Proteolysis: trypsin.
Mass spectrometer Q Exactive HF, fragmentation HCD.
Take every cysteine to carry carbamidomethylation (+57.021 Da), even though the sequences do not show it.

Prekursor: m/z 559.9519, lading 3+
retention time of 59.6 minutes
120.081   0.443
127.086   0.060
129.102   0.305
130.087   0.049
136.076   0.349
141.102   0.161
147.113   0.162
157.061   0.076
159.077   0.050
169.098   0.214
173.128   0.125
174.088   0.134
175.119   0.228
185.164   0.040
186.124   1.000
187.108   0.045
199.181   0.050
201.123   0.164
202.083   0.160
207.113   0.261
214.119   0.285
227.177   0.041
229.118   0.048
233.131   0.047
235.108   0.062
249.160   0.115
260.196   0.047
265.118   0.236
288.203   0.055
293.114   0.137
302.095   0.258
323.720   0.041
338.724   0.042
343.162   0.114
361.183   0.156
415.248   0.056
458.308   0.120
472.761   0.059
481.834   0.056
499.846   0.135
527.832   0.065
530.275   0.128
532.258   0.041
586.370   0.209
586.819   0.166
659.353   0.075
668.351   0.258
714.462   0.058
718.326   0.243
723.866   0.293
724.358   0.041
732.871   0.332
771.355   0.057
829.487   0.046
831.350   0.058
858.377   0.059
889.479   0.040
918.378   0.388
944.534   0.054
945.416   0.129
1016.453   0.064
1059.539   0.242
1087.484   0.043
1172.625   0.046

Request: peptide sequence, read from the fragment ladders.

Charge 3+ and m/z 559.9519 put the neutral mass of the precursor at 1676.834 Da.

y ions read from the C-terminal end; the starting point is water plus a proton (19.018):
y1 175.119: +156.101 = R
y2 288.203: +113.084 = L/I
y4 458.308: +170.105 = maybe A + V, or G + L/I; order not shown
y5 586.370: +128.062 = Q
y6 714.462: +128.092 = K
y7 829.487: +115.025 = D
y9 1059.539: +230.052 = tentatively D + D
y10 1172.625: +113.086 = L/I
Last y -> MH+ (whole peptide): 505.22 = an unresolved gap

Start at 1.007 (a proton) and follow the b series from the N-terminus:
b2 214.119: +213.112 = maybe G + R, or N + V; order not shown
b3 343.162: +129.043 = E

The complement of y 1172.625 lies 163.06 from b 343.162: Y

Combined: [213.112 Da]EYL[230.052 Da]DKQ[170.105 Da]LR. These steps give only the mass of each gap. Each L may be isoleucine.

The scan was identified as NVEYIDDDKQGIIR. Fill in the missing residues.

213.112: NV, 213.111 by calculation
230.052: DD, 230.054 by calculation
170.105: GI, 170.106 by calculation
Peptide mass: 1676.837 Da (calculated).

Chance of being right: 99%
What each peak is:
mz,ion
175.119,y1
288.203,y2
458.308,y4
586.370,y5
714.462,y6
829.487,y7
415.248,y7^2+
472.761,y8^2+
1059.539,y9
530.275,y9^2+
1172.625,y10
586.819,y10^2+
668.351,y11^2+
732.871,y12^2+
214.119,b2
343.162,b3
659.353,y11-H2O^2+
723.866,y12-H2O^2+
724.358,y12-NH3^2+
831.350,b7-H2O
186.124,a2
199.181,internal II-CO
201.123,internal VE-CO
227.177,internal II
229.118,internal VE
265.118,internal EY-CO
293.114,internal EY
136.076,imm Y